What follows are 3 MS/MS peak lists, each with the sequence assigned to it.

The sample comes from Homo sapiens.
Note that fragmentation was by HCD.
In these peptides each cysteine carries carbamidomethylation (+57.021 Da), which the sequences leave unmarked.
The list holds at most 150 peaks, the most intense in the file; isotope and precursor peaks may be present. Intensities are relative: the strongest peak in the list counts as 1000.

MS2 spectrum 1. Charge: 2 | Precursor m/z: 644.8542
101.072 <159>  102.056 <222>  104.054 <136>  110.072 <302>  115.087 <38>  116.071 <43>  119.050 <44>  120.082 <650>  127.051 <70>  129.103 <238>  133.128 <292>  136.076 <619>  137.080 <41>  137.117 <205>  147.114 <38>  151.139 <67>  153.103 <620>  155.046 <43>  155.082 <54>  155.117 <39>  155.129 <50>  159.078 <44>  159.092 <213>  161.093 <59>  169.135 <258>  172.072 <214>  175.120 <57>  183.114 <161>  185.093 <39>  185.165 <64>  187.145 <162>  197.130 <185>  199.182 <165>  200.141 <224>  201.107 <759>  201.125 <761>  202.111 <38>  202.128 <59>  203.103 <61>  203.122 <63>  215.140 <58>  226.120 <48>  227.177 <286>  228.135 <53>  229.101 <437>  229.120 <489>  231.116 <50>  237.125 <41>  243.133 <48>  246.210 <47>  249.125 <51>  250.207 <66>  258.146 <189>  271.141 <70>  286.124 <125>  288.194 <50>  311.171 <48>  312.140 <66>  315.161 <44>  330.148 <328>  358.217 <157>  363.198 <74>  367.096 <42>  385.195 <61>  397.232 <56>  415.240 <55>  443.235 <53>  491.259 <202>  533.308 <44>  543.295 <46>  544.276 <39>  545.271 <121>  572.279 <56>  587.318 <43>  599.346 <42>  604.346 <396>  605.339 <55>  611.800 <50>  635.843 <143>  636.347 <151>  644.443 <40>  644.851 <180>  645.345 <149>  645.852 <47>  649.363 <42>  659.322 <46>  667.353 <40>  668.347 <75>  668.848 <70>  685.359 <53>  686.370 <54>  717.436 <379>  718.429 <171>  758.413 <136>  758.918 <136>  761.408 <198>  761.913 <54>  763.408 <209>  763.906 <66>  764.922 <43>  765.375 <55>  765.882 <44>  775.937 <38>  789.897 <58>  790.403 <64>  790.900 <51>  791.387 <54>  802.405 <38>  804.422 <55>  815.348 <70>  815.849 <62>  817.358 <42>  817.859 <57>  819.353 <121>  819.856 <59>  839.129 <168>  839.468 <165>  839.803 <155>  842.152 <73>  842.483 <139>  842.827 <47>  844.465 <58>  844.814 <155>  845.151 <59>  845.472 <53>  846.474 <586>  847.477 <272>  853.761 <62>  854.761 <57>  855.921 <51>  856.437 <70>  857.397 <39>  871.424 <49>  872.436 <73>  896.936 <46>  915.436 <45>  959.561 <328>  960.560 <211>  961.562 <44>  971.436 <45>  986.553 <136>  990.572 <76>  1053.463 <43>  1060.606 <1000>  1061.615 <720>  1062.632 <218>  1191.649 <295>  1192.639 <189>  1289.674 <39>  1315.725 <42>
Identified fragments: 175.120 is y1 | 363.198 is y3 | 491.259 is y4 | 604.346 is y5 | 717.436 is y6 | 846.474 is y7 | 959.561 is y8 | 1060.606 is y9 | 1191.649 is y10 | 229.101 is b2 | 330.148 is b3 | 443.235 is b4 | 572.279 is b5 | 685.359 is b6 | 587.318 is y5-17 | 312.140 is b3-18 | 667.353 is b6-18 | 201.107 is a2 | 415.240 is a4 | 635.843 is prec-18^2+ | 636.347 is prec-17^2+ | 644.851 is prec^2+ | 101.072 is immonium Q | 102.056 is immonium E | 104.054 is immonium M | 202.111 is a2 M+1 | 847.477 is y7 M+1 | 960.560 is y8 M+1 | 961.562 is y8 M+2 | 1061.615 is y9 M+1
Ranking:
1. PMTLELLQSTR	99%
Mass error: +6.3 ppm; Explained intensity: 36%

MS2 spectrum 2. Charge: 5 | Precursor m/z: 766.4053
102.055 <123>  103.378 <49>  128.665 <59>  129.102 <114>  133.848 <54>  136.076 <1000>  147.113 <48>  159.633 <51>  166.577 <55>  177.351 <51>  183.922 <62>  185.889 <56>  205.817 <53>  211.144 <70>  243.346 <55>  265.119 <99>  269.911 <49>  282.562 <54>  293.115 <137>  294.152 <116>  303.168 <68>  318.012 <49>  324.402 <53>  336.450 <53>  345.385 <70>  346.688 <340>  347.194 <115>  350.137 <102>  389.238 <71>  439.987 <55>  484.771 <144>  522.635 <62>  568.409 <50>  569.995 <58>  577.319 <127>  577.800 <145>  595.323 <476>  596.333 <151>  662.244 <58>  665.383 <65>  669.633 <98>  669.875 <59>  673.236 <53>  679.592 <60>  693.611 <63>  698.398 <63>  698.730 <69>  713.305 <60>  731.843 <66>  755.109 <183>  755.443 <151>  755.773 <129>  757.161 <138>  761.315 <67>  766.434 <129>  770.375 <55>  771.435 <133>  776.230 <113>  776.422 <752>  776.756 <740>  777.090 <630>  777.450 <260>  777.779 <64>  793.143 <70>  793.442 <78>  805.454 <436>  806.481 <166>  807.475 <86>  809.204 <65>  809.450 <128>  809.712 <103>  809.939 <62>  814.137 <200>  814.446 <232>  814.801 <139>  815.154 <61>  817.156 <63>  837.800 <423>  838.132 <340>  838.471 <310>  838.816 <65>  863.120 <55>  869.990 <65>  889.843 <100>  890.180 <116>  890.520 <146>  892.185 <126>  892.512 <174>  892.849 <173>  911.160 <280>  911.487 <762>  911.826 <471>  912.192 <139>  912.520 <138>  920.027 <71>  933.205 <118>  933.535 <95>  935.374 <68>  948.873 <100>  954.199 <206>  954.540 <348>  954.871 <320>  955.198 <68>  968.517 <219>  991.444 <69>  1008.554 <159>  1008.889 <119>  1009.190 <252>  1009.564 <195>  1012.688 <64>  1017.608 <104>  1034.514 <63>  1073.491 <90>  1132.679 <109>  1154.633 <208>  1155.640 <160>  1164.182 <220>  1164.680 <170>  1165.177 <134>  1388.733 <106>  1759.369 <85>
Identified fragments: 147.113 is y1 | 294.152 is y2 | 698.398 is y18^3+ | 776.422 is y20^3+ | 837.800 is y22^3+ | 911.160 is y24^3+ | 595.323 is b6 | 346.688 is b7^2+ | 805.454 is b8 | 968.517 is b9 | 484.771 is b9^2+ | 577.800 is b11^2+ | 577.319 is b6-18 | 129.102 is a2 | 350.137 is YEG internal | 102.055 is immonium E | 136.076 is immonium Y | 698.730 is y18^3+ M+1 | 776.756 is y20^3+ M+1 | 777.090 is y20^3+ M+2 | 838.132 is y22^3+ M+1 | 838.471 is y22^3+ M+2 | 911.487 is y24^3+ M+1 | 911.826 is y24^3+ M+2
Ranking:
1. GVTHTVPIYEGYALPHAILRLDLAGRDLTDYLM(ox)K	90%
Mass error: -4.7 ppm; Explained intensity: 44%

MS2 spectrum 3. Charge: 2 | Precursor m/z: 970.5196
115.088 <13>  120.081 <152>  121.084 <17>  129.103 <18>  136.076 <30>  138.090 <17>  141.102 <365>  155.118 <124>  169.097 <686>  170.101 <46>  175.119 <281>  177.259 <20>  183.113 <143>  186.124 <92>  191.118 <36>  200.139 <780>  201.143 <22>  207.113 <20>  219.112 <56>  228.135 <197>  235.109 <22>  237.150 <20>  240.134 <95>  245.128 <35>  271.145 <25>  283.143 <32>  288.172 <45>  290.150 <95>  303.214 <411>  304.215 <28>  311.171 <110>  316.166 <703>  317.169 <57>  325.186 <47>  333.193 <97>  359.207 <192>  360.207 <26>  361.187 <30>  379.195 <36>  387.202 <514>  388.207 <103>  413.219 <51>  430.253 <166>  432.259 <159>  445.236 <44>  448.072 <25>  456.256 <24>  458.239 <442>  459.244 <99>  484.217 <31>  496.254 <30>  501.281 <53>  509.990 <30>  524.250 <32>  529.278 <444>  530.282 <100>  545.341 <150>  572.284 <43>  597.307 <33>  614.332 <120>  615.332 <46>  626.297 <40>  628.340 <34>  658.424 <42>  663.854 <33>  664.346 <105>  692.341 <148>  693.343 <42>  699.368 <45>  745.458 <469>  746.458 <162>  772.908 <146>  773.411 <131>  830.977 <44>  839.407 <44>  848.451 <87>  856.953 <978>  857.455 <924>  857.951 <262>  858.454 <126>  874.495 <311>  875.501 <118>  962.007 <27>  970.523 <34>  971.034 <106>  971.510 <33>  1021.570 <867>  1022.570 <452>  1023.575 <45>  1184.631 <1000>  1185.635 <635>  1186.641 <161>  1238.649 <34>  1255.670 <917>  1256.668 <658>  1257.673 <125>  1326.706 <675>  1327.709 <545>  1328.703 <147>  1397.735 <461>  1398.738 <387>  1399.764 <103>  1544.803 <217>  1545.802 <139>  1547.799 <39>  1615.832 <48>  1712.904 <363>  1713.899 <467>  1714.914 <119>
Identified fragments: 175.119 is y1 | 303.214 is y2 | 432.259 is y3 | 545.341 is y4 | 658.424 is y5 | 745.458 is y6 | 874.495 is y7 | 1021.570 is y8 | 1184.631 is y9 | 1255.670 is y10 | 628.340 is y10^2+ | 1326.706 is y11 | 663.854 is y11^2+ | 1397.735 is y12 | 699.368 is y12^2+ | 1544.803 is y13 | 772.908 is y13^2+ | 1615.832 is y14 | 1712.904 is y15 | 856.953 is y15^2+ | 228.135 is b2 | 325.186 is b3 | 614.332 is b6 | 1238.649 is y10-17 | 848.451 is y15-17^2+ | 379.195 is b4-17 | 597.307 is b6-17 | 200.139 is a2 | 962.007 is prec-17^2+ | 970.523 is prec^2+ | 141.102 is PA-28 internal | 169.097 is PA internal | 191.118 is AF-28 internal | 207.113 is AY-28 internal | 219.112 is AF internal | 235.109 is AY internal | 290.150 is AFA internal | 316.166 is PAF internal | 361.187 is AFAA internal | 387.202 is PAFA internal | 458.239 is PAFAA internal | 529.278 is PAFAAA internal | 120.081 is immonium F | 136.076 is immonium Y | 121.084 is immonium F M+1 | 170.101 is PA internal M+1 | 201.143 is a2 M+1 | 304.215 is y2 M+1 | 317.169 is PAF internal M+1 | 388.207 is PAFA internal M+1 | 459.244 is PAFAA internal M+1 | 530.282 is PAFAAA internal M+1 | 615.332 is b6 M+1 | 746.458 is y6 M+1 | 773.411 is y13^2+ M+1 | 857.455 is y15^2+ M+1 | 857.951 is y15^2+ M+2 | 858.454 is y15^2+ M+3 | 875.501 is y7 M+1 | 1022.570 is y8 M+1 | 1023.575 is y8 M+2 | 1185.635 is y9 M+1 | 1186.641 is y9 M+2 | 1256.668 is y10 M+1 | 1257.673 is y10 M+2 | 1327.709 is y11 M+1 | 1328.703 is y11 M+2 | 1398.738 is y12 M+1 | 1545.802 is y13 M+1 | 1713.899 is y15 M+1 | 1714.914 is y15 M+2
Ranking:
1. NIPAFAAAYFESLLEKR	99%
Mass error: +2.2 ppm; Explained intensity: 89%